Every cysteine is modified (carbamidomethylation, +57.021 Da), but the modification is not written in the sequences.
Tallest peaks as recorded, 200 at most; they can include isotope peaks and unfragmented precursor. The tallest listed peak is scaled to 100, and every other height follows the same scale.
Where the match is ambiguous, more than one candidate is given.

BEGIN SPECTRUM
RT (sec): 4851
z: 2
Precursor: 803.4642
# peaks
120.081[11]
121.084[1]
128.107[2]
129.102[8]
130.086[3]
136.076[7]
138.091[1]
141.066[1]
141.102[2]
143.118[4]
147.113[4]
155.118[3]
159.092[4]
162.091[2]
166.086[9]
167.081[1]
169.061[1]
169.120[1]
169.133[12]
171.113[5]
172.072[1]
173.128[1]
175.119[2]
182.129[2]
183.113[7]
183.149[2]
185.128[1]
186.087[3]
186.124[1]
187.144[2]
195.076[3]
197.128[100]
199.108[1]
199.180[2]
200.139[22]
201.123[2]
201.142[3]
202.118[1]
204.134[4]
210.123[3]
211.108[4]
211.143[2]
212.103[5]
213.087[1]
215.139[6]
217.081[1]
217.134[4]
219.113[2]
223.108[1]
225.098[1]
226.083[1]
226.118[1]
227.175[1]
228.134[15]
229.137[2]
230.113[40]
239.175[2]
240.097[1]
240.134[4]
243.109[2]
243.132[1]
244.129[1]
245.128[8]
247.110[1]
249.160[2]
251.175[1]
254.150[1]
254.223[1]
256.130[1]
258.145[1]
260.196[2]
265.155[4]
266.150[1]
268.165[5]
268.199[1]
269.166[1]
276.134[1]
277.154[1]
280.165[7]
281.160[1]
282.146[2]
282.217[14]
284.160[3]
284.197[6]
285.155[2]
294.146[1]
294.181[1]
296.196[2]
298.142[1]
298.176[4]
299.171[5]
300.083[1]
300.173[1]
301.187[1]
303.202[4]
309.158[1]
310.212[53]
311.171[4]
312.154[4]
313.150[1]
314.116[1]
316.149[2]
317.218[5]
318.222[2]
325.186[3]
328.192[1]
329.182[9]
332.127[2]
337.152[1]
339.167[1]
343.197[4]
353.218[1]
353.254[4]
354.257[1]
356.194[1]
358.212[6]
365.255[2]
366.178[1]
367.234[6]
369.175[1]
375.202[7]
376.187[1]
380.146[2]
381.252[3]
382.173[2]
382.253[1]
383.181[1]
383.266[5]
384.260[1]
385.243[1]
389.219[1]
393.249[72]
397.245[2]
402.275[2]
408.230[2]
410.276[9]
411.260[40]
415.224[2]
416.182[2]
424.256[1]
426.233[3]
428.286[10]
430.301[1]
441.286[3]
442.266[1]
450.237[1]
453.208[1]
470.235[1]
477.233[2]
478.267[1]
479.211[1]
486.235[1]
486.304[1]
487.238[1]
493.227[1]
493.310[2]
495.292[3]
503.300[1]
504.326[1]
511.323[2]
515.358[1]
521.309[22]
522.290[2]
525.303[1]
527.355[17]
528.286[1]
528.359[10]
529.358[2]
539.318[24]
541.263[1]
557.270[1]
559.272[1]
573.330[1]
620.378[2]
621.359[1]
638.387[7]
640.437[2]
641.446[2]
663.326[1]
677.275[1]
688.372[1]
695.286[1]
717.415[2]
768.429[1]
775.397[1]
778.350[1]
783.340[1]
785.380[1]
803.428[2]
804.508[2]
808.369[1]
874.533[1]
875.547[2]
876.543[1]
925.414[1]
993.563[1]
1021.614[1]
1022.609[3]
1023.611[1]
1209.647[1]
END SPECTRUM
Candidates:
1) GLLLSEYISDIVVGK - very likely
Chemical formula: C74H124N16O23
Calculated mass: 1604.9025 Da
Matched intensity: 6%
Precursor neutral mass: 1604.914 Da
Stretches of unproven order: G1-L2, L4-E6, Y7-I8, S9-D10
Ions assigned: 129.10 y1-H2O; 136.08 imm Y; 284.20 b3; 171.11 b2; 143.12 a2; 204.13 y2; 147.11 y1; 303.20 y3; 130.09 y1-NH3; 402.28 y4; 717.42 y7; 385.24 y4-NH3; 384.26 y4-H2O; 515.36 y5; 993.56 y9; 186.12 y2-H2O
Likely interfering peptide: NLANGLFAYLPLGLK, charge 2, m/z 802.47; its peaks: 228.13 b2; 260.20 y2; 299.17 b3; 317.22 y3; 430.30 y4; 470.24 b5; 527.36 y5; 640.44 y6; 874.53 y8; 1021.61 y9

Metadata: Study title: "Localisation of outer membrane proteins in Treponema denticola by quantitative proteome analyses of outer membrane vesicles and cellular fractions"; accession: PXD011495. The specimen is from Treponema denticola ATCC 35405. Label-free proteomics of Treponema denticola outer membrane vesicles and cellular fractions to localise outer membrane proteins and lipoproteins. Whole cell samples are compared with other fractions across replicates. The sample: strain: ATCC 35405. The sample was digested using trypsin. MS instrument: Q Exactive.